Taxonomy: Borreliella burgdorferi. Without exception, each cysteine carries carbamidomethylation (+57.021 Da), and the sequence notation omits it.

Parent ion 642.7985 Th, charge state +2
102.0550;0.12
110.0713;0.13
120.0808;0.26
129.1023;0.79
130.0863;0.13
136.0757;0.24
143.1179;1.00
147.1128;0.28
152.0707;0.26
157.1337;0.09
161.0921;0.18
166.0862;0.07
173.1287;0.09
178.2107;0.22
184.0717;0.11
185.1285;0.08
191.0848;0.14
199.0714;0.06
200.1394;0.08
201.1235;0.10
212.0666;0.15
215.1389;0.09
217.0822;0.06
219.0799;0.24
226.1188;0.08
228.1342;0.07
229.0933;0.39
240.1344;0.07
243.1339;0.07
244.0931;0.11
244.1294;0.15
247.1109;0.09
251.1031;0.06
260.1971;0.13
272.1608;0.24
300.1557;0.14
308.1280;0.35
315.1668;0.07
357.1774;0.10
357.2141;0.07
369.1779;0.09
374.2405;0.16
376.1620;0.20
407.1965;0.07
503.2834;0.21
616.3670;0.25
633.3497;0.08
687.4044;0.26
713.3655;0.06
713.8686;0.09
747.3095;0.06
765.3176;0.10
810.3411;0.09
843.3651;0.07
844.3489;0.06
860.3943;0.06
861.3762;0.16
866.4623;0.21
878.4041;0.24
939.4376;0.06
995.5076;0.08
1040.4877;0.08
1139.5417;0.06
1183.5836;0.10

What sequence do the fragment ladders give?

Precursor at m/z 642.7985 and 2+, hence neutral mass 1283.582 Da.

The y-ion series, read from the C-terminus, with a start of 19.018 (water plus a proton):
y2 161.0921: +142.0743 = a mass that would fit A + A
y3 308.1280: +147.0359 = M(+15.99)
y4 407.1965: +99.0685 = V
Intact peptide (MH+) less the final y ion: 877.39 = an open gap

Series: b; read from: N-terminus; start: a proton (1.007):
b2 229.0933: +228.0860 = possibly M + P, or N + N (order not shown)
b3 376.1620: +147.0687 = F
b ion 765.3176: +389.1556 = an open gap
b ion 878.4041: +113.0865 = L/I

Putting the steps together: <228.0860>F<389.1556>LVM[Oxidation]<142.0743>. This is not a full sequence. I and L are not distinguished.

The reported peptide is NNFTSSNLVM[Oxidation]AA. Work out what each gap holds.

Gap 228.0860 -> NN (228.086)
Gap 389.1556 -> TSSN (389.155)
Gap 142.0743 -> AA (142.074)
Its calculated mass is 1283.582 Da, and the precursor gives 1283.582.

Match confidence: 99%
Peaks accounted for:
ion	m/z
imm(F)	120.08
y2	161.09
b2-NH3	212.07
b2	229.09
y3-CH4SO	244.13
y3	308.13
internal SNL	315.17
b3	376.16
y4	407.20
b7-H2O	747.31
b7	765.32
b8-H2O	860.39
b8-NH3	861.38
b8	878.40